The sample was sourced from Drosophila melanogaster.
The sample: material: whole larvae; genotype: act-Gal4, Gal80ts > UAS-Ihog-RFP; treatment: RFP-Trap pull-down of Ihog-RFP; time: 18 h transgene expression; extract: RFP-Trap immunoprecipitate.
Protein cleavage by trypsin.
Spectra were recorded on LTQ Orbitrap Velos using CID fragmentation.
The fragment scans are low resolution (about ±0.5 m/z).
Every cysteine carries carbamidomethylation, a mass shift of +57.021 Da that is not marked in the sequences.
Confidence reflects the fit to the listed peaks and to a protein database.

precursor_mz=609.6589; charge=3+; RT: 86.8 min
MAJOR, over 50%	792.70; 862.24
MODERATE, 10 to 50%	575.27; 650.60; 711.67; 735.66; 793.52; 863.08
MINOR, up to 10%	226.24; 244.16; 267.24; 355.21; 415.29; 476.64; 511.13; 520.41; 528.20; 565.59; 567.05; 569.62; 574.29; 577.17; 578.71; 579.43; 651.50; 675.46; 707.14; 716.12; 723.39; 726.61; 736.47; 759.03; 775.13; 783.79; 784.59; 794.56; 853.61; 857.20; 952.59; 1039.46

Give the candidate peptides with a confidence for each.
NENGIIFSGTATYALKK
Assignment confidence: almost certain, 99%

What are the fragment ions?
y6 723.39, y9 952.59, y10 1039.46, y10 2+ 520.41, y12 2+ 650.60, y13 2+ 707.14, y14 2+ 735.66, y15 2+ 792.70, y16 2+ 857.20, b2 244.16, b4 415.29, b5 528.20, b14-H2O 2+ 711.67, y15-H2O 2+ or y15-NH3 2+ 783.79

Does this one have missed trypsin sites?
After K16; 1 in total.

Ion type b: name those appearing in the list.
b2, b4 and b5.

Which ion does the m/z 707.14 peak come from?
At m/z 707.14: y13 2+, corresponding to the last 13 residues (IIFSGTATYALKK), charge 2+.